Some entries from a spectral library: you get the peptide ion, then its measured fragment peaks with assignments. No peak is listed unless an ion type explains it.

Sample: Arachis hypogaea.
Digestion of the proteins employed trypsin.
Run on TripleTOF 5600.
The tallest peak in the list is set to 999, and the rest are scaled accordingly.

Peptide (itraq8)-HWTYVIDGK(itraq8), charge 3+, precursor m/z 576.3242
110.07 177 H immonium
136.08 356 Y immonium
159.09 853 W immonium
235.14 80 int YV-CO
263.14 37 int YV
305.21 150 whole tag
414.28 366 a(1)
442.27 999 b(1)
451.31 92 y(1)
508.34 437 y(2)
600.35 83 a(2)
623.36 383 y(3)
628.35 242 b(2)
711.39 110 b(3)-H2O
729.40 333 b(3)
736.45 205 y(4)
835.51 64 y(5)
864.47 98 a(4)
874.45 152 b(4)-H2O
892.46 152 b(4)
963.53 44 a(5)
991.53 47 b(5)
Estimated probability: 99%

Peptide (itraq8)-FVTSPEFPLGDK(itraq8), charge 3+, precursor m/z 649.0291
305.21 222 whole tag
566.34 247 y(2)
623.36 768 y(3)
652.40 272 b(3)
736.45 441 y(4)
739.44 272 b(4)
833.49 660 y(5)
965.51 999 b(6)
980.58 219 y(6)
1084.59 287 a(7)
1112.61 272 b(7)
Estimated probability: 99%

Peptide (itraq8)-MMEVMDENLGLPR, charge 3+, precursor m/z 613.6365
104.05 169 M immonium
175.12 290 y(1)
247.08 94 int MD
255.15 457 y(2)-NH3
261.09 65 int ME
272.17 424 y(2)
305.21 187 whole tag
385.26 63 y(3)
408.25 126 a(1)
436.25 999 b(1)
442.28 650 y(4)
539.29 105 a(2)
555.36 141 y(5)
567.29 451 b(2)
652.38 115 y(6)-NH3
668.35 130 a(3)
669.40 222 y(6)
696.33 930 b(3)
767.41 74 a(4)
781.42 57 y(7)-NH3
795.42 256 b(4)
798.44 232 y(7)
913.46 277 y(8)
1041.46 138 b(6)
1044.53 88 y(9)
Estimated probability: 99%

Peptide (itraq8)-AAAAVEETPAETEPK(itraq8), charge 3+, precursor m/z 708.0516
102.05 166 E immonium
305.21 275 whole tag
376.25 374 b(1)
399.18 158 int ETPA
419.28 200 a(2)
447.28 287 b(2)
451.32 793 y(1)
518.32 531 b(3)
548.37 979 y(2)
589.35 999 b(4)
688.43 442 b(5)
778.45 155 y(4)
817.47 342 b(6)
907.49 142 y(5)
1029.56 167 b(8)-H2O
1047.54 166 b(8)
1075.60 213 y(7)
1416.68 158 y(10)-H2O
Estimated probability: 99%